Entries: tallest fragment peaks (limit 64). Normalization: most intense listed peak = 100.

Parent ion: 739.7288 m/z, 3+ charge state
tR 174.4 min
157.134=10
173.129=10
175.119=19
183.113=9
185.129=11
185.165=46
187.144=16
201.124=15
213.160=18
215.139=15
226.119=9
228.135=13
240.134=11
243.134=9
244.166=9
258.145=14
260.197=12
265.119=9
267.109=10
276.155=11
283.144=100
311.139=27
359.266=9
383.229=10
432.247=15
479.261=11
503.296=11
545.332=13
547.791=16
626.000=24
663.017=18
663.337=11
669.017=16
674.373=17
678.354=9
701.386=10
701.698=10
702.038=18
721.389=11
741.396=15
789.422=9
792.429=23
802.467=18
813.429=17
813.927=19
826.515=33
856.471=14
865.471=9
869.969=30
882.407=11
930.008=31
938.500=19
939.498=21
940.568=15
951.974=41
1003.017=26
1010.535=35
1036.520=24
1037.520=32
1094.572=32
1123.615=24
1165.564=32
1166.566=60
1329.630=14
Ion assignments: y2 276.155, y4 432.247, y5 545.332, y6 674.373, y7 802.467, y9 1094.572, y9²⁺ 547.791, y14²⁺ 813.429, y15²⁺ 869.969, y16²⁺ 938.500, y16³⁺ 626.000, y17²⁺ 1003.017, y17³⁺ 669.017, y18³⁺ 702.038, b2 213.160, b4 479.261, b4²⁺ 240.134, b6 721.389, b7 792.429, b8 939.498, b9 1010.535, b10 1123.615, y2-H2O 258.145, a2 185.165, y14²⁺ iso1 813.927
Ranking: {"LVEHLEAFALYEKEIGVEK": "99%"}
Modified residues: none
Molecular formula: C103H161N23O31
Calculated monoisotopic mass: 2216.1729 Da
Matched intensity: 41%
Bonds covered: 15 of 18
Stretches of unproven order: Y11-E12, G16-V17, E18-K19

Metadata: Sample source (organism): Drosophila melanogaster. Experimental condition: strain: S2R+; material: cells; genotype: control knockdown (lacZ dsRNA). Proteolysis was carried out with trypsin. Instrument: Q Exactive Plus, HCD.